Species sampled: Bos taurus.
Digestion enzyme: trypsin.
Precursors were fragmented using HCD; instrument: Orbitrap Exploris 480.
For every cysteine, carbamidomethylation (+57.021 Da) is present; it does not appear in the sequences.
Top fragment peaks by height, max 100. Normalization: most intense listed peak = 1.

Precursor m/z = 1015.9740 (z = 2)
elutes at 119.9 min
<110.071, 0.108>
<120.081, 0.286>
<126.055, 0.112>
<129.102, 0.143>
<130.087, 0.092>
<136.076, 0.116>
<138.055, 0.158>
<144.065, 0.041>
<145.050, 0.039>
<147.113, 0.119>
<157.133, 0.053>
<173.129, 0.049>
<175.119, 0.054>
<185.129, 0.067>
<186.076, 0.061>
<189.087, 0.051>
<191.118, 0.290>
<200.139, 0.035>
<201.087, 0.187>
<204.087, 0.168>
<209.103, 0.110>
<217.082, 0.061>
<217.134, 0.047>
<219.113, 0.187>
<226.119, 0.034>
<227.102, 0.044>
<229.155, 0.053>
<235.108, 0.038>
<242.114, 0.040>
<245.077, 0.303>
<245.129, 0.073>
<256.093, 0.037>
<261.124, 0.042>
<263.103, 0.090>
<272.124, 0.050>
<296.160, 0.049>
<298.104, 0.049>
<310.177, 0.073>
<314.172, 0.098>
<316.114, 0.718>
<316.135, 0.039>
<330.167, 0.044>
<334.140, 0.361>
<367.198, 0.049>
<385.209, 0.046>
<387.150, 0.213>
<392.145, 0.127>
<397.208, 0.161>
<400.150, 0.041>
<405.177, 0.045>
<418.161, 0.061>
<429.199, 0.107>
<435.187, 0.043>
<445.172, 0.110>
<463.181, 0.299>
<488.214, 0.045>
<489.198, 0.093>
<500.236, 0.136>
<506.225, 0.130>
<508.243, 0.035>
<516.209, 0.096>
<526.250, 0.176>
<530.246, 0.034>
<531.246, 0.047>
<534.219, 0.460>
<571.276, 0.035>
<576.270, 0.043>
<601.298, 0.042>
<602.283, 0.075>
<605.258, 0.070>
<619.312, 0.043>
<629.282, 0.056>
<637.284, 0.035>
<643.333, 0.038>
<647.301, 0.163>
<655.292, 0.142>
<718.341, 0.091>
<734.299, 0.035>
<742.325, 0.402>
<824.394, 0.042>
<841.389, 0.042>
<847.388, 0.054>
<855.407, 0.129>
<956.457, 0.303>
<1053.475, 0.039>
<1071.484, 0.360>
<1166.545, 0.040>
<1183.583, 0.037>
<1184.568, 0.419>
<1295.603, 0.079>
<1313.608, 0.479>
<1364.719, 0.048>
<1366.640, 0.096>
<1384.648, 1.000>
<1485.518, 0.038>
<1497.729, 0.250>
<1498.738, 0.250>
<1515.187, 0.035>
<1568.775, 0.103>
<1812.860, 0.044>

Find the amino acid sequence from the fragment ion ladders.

Precursor m/z 1015.9740 at 2+ works out to 2029.933 Da neutral mass.

Start at 19.018 (water plus a proton) and follow the y series from the C-terminus:
y1 147.113: +128.095 = K
y2 310.177: +163.064 = Y
y3 397.208: +87.031 = S
y4 526.250: +129.042 = E
y5 655.292: +129.042 = E
y6 742.325: +87.033 = S
y7 855.407: +113.082 = L/I
y8 956.457: +101.050 = T
y9 1071.484: +115.027 = D
y10 1184.568: +113.084 = L/I
y11 1313.608: +129.040 = E
y12 1384.648: +71.040 = A
y13 1497.729: +113.081 = L/I
y14 1568.775: +71.046 = A
From: last y ion; to: whole peptide (MH+); difference: 462.17 = a gap, not read here

b-ion series, N-terminus onward, starting at 1.007 (a proton):
b2 219.113: +218.106 = a gap that may be A + F (this step gives no order)
b3 334.140: +115.027 = D
b4 463.181: +129.041 = E
b5 534.219: +71.038 = A
b6 647.301: +113.082 = L/I
b7 718.341: +71.040 = A
b8 847.388: +129.047 = E

Partial sequence: <218.106>DEALAELDTLSEESYK. Any L could be I.

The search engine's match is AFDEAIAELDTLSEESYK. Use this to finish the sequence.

AF weighs 218.106, for the gap of 218.106.
Its calculated mass is 2029.937 Da, and the precursor gives 2029.933.

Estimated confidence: secure
Peaks accounted for: 1384.65 [y12+], 316.11 [internal DEA], 1313.61 [y11+], 534.22 [b5+], 1184.57 [y10+], 742.33 [y6+], 334.14 [b3+], 1071.48 [y9+], 245.08 [internal DE], 956.46 [y8+], 463.18 [b4+], 191.12 [a2+], 120.08 [immonium F], 1497.73 [y13+], 1498.74 [y13+ M+1], 219.11 [b2+], 201.09 [internal EA], 526.25 [y4+], 647.30 [b6+], 397.21 [y3+], 129.10 [y1-H2O+], 655.29 [y5+], 506.23 [a5+], 855.41 [y7+], 392.15 [internal FDE], 147.11 [y1+], 136.08 [immonium Y], 445.17 [b4-H2O+], 429.20 [internal DEAI], 1568.78 [y14+], 314.17 [internal EAI], 1366.64 [y12-H2O+], 516.21 [b5-H2O+], 130.09 [y1-NH3+], 718.34 [b7+], 263.10 [internal FD], 1295.60 [y11-H2O+], 310.18 [y2+], 185.13 [internal AI], 217.08 [internal DT], 847.39 [b8+], 157.13 [internal AI-CO], 189.09 [internal DT-CO], 296.16 [internal EAI-H2O], 298.10 [internal DEA-H2O], 385.21 [internal EAIA], 330.17 [internal LDT], 619.31 [a6+], 435.19 [a4+], 1053.48 [y9-H2O+], 235.11 [internal FD-CO], 637.28 [y5-H2O+], 508.24 [y4-H2O+]